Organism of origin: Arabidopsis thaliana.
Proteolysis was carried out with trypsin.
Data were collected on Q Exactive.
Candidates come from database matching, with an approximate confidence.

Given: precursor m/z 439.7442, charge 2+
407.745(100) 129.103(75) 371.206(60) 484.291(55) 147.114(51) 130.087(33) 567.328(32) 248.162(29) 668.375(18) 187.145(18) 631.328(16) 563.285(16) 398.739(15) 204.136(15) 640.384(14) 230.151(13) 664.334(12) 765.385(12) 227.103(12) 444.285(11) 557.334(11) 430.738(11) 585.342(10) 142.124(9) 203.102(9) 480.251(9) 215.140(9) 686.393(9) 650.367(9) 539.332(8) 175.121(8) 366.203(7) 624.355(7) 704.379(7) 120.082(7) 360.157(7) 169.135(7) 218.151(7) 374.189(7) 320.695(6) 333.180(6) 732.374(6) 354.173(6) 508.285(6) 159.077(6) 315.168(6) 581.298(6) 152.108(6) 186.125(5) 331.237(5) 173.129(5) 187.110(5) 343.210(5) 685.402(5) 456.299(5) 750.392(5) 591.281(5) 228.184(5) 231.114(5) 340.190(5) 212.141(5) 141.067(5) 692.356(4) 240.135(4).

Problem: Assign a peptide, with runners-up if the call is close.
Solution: RVDLM(ox)TK
Match probability: 99%

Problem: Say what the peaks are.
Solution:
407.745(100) [precursor-CH4SO²⁺] 129.103(75) [y1-H2O] 371.206(60) [b3] 484.291(55) [b4] 147.114(51) [y1] 130.087(33) [y1-NH3] 567.328(32) [b5-CH4SO] 248.162(29) [y2] 668.375(18) [b6-CH4SO] 187.145(18) [n/a] 631.328(16) [b5] 563.285(16) [n/a] 398.739(15) [n/a] 204.136(15) [n/a] 640.384(14) [n/a] 230.151(13) [y2-H2O] 664.334(12) [n/a] 765.385(12) [n/a] 227.103(12) [n/a] 444.285(11) [y4-CH4SO] 557.334(11) [n/a] 430.738(11) [precursor-H2O²⁺] 585.342(10) [n/a] 142.124(9) [n/a] 203.102(9) [n/a] 480.251(9) [n/a] 215.140(9) [n/a] 686.393(9) [n/a] 650.367(9) [n/a] 539.332(8) [n/a] 175.121(8) [n/a] 366.203(7) [n/a] 624.355(7) [n/a] 704.379(7) [a6] 120.082(7) [n/a] 360.157(7) [n/a] 169.135(7) [n/a] 218.151(7) [n/a] 374.189(7) [n/a] 320.695(6) [n/a] 333.180(6) [n/a] 732.374(6) [b6] 354.173(6) [n/a] 508.285(6) [y4] 159.077(6) [n/a] 315.168(6) [n/a] 581.298(6) [n/a] 152.108(6) [n/a] 186.125(5) [n/a] 331.237(5) [n/a] 173.129(5) [n/a] 187.110(5) [n/a] 343.210(5) [a3] 685.402(5) [n/a] 456.299(5) [a4] 750.392(5) [n/a] 591.281(5) [n/a] 228.184(5) [a2] 231.114(5) [n/a] 340.190(5) [n/a] 212.141(5) [n/a] 141.067(5) [n/a] 692.356(4) [n/a] 240.135(4) [n/a].

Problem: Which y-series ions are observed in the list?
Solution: y1, y2 and y4.

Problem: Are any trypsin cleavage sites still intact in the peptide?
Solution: Missed cleavage count: 1; located after R1.

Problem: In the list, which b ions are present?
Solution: b3, b4, b5 and b6.